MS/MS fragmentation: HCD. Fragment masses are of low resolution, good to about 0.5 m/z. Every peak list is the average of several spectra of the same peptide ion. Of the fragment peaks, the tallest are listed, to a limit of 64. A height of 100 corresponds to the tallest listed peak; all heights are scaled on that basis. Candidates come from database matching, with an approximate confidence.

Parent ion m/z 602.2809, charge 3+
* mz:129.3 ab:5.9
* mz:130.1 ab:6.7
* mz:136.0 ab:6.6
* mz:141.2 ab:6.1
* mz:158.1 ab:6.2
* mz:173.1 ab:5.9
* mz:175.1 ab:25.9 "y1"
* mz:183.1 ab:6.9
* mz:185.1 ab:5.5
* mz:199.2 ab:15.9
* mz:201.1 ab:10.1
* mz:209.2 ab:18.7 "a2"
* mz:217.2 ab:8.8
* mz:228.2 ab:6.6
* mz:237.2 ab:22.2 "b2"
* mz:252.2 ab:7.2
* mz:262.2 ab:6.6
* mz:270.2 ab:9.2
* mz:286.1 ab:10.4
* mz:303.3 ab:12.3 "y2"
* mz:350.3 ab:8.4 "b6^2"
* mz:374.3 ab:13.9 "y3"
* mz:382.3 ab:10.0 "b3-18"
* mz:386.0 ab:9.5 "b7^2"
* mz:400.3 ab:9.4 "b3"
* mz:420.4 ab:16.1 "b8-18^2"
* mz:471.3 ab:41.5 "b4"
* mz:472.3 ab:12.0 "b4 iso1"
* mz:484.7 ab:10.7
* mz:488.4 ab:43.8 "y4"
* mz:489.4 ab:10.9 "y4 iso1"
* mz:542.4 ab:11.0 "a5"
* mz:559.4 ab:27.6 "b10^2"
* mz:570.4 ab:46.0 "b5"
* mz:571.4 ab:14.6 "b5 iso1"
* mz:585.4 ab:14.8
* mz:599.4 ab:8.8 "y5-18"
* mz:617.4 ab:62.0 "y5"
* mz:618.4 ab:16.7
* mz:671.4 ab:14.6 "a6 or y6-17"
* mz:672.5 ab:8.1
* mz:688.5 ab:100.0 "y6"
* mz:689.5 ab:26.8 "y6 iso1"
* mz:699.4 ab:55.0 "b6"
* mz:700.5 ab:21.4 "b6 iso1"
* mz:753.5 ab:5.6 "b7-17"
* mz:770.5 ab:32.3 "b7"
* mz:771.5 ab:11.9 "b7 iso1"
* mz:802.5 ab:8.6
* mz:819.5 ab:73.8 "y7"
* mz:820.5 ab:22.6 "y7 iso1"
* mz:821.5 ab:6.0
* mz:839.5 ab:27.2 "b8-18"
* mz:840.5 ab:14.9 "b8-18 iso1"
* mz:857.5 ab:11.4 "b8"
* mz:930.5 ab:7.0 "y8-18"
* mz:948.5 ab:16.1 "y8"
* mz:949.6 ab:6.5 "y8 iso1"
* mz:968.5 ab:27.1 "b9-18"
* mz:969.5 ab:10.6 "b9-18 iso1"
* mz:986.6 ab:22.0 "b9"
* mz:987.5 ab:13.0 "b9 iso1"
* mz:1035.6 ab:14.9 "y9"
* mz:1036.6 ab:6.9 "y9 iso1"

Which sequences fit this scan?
{"HVYAVEASEMAENAQR": "near certain"}